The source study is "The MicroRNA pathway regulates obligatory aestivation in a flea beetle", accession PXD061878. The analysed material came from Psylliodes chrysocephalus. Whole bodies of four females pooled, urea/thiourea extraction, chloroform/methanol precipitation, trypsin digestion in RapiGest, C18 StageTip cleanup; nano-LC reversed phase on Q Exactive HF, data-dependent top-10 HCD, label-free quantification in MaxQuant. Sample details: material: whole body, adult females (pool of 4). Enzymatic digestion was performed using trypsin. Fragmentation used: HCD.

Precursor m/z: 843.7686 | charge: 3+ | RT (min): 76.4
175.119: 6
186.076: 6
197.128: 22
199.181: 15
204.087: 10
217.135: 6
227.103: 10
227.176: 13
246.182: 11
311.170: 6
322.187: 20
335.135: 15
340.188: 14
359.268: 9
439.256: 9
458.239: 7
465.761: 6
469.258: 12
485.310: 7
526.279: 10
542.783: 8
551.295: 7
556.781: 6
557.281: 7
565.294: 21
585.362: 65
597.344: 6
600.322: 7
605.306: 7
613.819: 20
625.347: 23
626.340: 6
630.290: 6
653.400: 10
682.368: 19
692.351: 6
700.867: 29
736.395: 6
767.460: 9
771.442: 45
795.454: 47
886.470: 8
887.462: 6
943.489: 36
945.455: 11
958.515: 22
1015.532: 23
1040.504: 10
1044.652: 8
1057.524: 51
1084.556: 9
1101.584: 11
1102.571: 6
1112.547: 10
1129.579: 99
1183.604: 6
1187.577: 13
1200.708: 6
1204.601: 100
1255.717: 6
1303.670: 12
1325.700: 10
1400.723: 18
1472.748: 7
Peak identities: 1204.601 (y(10)); 1129.579 (b(11)); 585.362 (y(5)); 1057.524 (y(9)); 795.454 (b(8)); 771.442 (y(6)); 943.489 (y(8)); 700.867 (y(12)++); 625.347 (b(6)); 1015.532 (b(10)); 958.515 (b(9)); 197.128 (int(PV)); 565.294 (b(11)++); 613.819 (b(12)++); 322.187 (b(3)); 682.368 (b(7)); 1400.723 (y(12)); 335.135 (int(YGN)); 340.188 (int(PEL)); 1187.577 (y(10)-NH3); 469.258 (b(4)); 1303.670 (y(11)); 1101.584 (a(11)); 246.182 (y(2)); 1040.504 (y(9)-NH3); 227.103 (int(PE)); 526.279 (b(5)); 1112.547 (b(11)-NH3); 1325.700 (b(13)); 439.256 (int(PELV)); 767.460 (a(8)); 359.268 (y(3)); 886.470 (y(7)); 557.281 (b(11)-NH3++ isotope); 458.239 (int(NPVF)); 605.306 (b(12)-NH3++); 692.351 (y(12)-NH3++); 556.781 (b(11)-NH3++); 630.290 (int(PVFNGD)); 311.170 (int(NPV))
Peptide matches:
* ALHFGVGLYGNPVFNGDWPELVK [high]
Mods: none
Elemental formula: C121H173N29O31
Error: -0.5 ppm
Matched intensity: 83%
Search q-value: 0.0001
From protein: Beta-glucosidase (PSYICH_LOCUS1320, A0A9P0CGW8)
Residues: 266-288
Species: Psylliodes chrysocephalus
Precursor neutral mass: 2528.284 Da
Residues whose order the peaks leave open: A1-H3, P19-E20, V22-K23